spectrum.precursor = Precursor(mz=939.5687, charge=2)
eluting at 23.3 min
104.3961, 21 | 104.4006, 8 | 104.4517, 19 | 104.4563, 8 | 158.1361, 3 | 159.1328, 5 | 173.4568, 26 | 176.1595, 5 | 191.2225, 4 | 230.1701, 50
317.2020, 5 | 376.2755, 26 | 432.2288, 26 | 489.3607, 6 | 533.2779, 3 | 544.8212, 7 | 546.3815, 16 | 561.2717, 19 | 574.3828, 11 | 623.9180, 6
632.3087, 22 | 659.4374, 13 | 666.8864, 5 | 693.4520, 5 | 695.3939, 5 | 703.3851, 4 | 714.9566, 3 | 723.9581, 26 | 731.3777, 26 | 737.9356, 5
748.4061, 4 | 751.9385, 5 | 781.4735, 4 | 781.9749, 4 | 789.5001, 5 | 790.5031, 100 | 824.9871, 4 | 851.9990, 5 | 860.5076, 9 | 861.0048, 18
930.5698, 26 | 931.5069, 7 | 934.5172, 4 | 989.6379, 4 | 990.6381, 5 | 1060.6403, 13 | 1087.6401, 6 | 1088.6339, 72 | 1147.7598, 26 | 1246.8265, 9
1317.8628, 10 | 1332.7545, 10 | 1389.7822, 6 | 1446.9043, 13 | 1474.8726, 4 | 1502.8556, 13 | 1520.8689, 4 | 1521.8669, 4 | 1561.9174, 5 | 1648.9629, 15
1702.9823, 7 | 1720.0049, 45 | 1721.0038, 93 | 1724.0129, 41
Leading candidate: (tmt)-SDEAVK(tmt)PFGLK(tmt), 0.99
PTMs: a TMT 6/10/11-plex tag on the N-terminus, a TMT 6/10/11-plex tag on K6 and a TMT 6/10/11-plex tag on K11
Chemical formula: C78[13C]12H147N16[15N]3O23
Theoretical neutral mass: 1877.1231 Da
Precursor error: -0.1 ppm
Explained intensity: 61%
Bonds covered: 10 of 10
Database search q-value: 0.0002
Protein's organism: Homo sapiens
Assignments:
ion	m/z
y5	790.5031
b6	1088.6339
intact tag	230.1701
precursor-H2O(2+)	930.5698
y1	376.2755
y6	1147.7598
y9(2+)	723.9581
b2	432.2288
b5	731.3777
b4	632.3087
b3	561.2717
y3	546.3815
a6	1060.6403
b10	1502.8556
y9	1446.9043
y8(2+)	659.4374
y6(2+)	574.3828
b8	1332.7545
y8	1317.8628
y7	1246.8265
b6(2+)	544.8212
b9	1389.7822
y2	489.3607
y7(2+)	623.9180
b10(2+)	751.9385
b8(2+)	666.8864
b1	317.2020
y4	693.4520
b9(2+)	695.3939
y10(2+) iso1	781.9749
a5	703.3851
a10	1474.8726
y10(2+)	781.4735
y9-H2O(2+)	714.9566
a3	533.2779

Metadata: The biological material was derived from Homo sapiens. Sample details: material: sperm from semen; clinical group: normal. Digestion of the proteins employed trypsin. Mass spectrometer: Orbitrap Fusion. Fragmentation method: HCD.